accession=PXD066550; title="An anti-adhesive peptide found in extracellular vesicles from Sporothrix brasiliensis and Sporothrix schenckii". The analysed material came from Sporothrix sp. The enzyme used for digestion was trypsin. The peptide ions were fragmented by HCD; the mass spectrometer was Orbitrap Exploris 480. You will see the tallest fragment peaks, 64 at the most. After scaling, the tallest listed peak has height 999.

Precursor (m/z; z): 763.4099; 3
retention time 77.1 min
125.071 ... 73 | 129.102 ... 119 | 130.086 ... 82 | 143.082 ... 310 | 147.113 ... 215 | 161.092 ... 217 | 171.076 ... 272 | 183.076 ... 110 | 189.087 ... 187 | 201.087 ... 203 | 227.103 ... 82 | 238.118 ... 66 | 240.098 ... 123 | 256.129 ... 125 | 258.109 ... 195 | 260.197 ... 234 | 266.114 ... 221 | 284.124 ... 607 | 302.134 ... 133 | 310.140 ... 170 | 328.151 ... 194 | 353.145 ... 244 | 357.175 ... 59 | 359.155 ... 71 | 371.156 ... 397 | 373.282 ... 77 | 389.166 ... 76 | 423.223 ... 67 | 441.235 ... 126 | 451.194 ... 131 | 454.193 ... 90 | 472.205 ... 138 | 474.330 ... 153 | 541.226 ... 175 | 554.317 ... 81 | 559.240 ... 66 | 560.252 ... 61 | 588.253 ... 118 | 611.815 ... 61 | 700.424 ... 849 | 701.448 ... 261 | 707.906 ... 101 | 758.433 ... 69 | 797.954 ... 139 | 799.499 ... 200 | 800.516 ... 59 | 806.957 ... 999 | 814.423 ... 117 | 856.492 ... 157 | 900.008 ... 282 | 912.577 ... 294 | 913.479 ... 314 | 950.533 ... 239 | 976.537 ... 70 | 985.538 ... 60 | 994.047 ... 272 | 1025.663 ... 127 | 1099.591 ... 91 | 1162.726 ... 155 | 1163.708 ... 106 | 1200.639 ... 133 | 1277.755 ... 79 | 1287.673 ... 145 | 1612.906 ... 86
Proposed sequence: [+42.0106]-ASTSTSVPTHDHILVPETLLK
Match confidence: almost certain, 99%
Elemental formula: C101H166N26O34; Theoretical neutral mass: 2287.2060 Da; Precursor mass error: +0.8 ppm; Cleavages seen: 18 of 20; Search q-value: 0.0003; Precursor neutral mass: 2287.208 Da; Residues the ladder does not order: A1-S2, P16-E17
Annotated peaks:
m/z 147.113: y1
m/z 260.197: y2
m/z 373.282: y3
m/z 474.330: y4
m/z 700.424: y6
m/z 799.499: y7
m/z 912.577: y8
m/z 1025.663: y9
m/z 1162.726: y10
m/z 1277.755: y11
m/z 707.906: y12^2
m/z 758.433: y13^2
m/z 1612.906: y14
m/z 806.957: y14^2
m/z 856.492: y15^2
m/z 900.008: y16^2
m/z 950.533: y17^2
m/z 994.047: y18^2
m/z 201.087: b2
m/z 302.134: b3
m/z 389.166: b4
m/z 129.102: y1-H2O
m/z 130.086: y1-NH3
m/z 797.954: y14-H2O^2
m/z 985.538: y18-NH3^2
m/z 183.076: b2-H2O
m/z 284.124: b3-H2O
m/z 371.156: b4-H2O
m/z 472.205: b5-H2O
m/z 559.240: b6-H2O
m/z 161.092: internal-ST-CO
m/z 171.076: internal-ST-H2O
m/z 189.087: internal-ST
m/z 227.103: internal-PE
m/z 310.140: internal-PET-H2O
m/z 328.151: internal-PET
m/z 441.235: internal-PETL
m/z 451.194: internal-PTHD
m/z 554.317: internal-PETLL
m/z 588.253: internal-PTHDH